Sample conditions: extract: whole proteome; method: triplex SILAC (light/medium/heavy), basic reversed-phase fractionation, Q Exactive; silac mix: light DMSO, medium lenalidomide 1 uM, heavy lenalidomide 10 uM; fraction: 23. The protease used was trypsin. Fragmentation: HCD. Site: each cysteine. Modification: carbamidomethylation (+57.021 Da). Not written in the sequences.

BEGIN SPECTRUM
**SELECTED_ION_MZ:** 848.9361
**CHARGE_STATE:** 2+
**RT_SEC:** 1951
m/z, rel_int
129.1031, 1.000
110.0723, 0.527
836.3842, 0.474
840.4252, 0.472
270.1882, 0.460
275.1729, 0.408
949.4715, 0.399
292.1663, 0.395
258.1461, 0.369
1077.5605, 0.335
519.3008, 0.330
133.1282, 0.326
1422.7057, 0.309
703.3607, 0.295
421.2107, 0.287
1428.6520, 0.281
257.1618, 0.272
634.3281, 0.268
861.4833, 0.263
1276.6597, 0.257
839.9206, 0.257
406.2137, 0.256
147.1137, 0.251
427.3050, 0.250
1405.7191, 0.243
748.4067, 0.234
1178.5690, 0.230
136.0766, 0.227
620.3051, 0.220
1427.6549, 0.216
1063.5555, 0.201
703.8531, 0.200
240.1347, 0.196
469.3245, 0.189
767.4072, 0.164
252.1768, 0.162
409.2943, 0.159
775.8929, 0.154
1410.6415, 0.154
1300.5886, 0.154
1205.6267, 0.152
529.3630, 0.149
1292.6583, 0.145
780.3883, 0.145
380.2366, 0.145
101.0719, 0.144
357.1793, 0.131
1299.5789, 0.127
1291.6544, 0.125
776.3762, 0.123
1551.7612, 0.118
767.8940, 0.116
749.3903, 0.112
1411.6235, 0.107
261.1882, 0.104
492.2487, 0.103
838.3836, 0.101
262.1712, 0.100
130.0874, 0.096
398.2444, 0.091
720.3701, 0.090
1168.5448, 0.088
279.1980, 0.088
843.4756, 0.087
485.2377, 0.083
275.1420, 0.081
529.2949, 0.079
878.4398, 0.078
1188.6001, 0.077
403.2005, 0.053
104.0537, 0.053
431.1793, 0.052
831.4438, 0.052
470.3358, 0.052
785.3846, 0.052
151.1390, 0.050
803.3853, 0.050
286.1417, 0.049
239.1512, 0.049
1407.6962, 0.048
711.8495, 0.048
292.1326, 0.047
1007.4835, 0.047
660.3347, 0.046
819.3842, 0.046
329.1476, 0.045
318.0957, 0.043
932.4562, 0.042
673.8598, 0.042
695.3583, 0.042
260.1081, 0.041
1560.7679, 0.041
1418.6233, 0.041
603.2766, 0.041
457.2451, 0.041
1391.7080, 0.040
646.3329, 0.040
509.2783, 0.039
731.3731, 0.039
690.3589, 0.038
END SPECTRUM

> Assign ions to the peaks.
y1 +K at 147.1137 | y2 +Q at 275.1729 | y3 +M at 406.2137 | y4 +L at 519.3008 | y5 +D at 634.3281 | y7 +SD at 836.3842 | y8 +I at 949.4715 | y9 +K at 1077.5605 | y10 +Q at 1205.6267 | y11 +A at 1276.6597 | y12 +E at 1405.7191 | y12^2 at 703.3607 | y13^2 +K at 767.4072 | b2 +YK at 292.1663 | b3 +E at 421.2107 | b4 +A at 492.2487 | b5 +Q at 620.3051 | b6 +K at 748.4067 | b7 +I at 861.4833 | b9 +SD at 1063.5555 | b10 +D at 1178.5690 | b11 +L at 1291.6544 | b11^2 at 646.3329 | b12 +M at 1422.7057 | b12^2 at 711.8495 | b13^2 +Q at 775.8929 | y1-18 at 129.1031 | y1-17 at 130.0874 | y2-18 at 257.1618 | y2-17 at 258.1461 | y8-17 at 932.4562 | y10-17 at 1188.6001 | b2-17 at 275.1420 | b3-18 at 403.2005 | b5-17 at 603.2766 | b6-17 at 731.3731 | b7-18 at 843.4756 | p-18^2 at 839.9206 | p-17^2 at 840.4252 | MQ internal at 260.1081 | SDD internal at 318.0957 | EAQ internal at 329.1476 | ISDD internal at 431.1793 | KEAQ internal at 457.2451 | imm(Q) at 101.0719 | imm(M) at 104.0537 | imm(Y) at 136.0766 | b11 isotope at 1292.6583

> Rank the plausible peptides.
1. YKEAQKISDDLMQK 99%

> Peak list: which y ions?
y1, y2, y3, y4, y5, y7, y8, y9, y10, y11, y12 and y13.

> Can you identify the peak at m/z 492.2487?
The peak at m/z 492.2487 is b4: the first 4 residues (YKEA), charge 1+.

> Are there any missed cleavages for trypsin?
n = 2; after K2 and K6.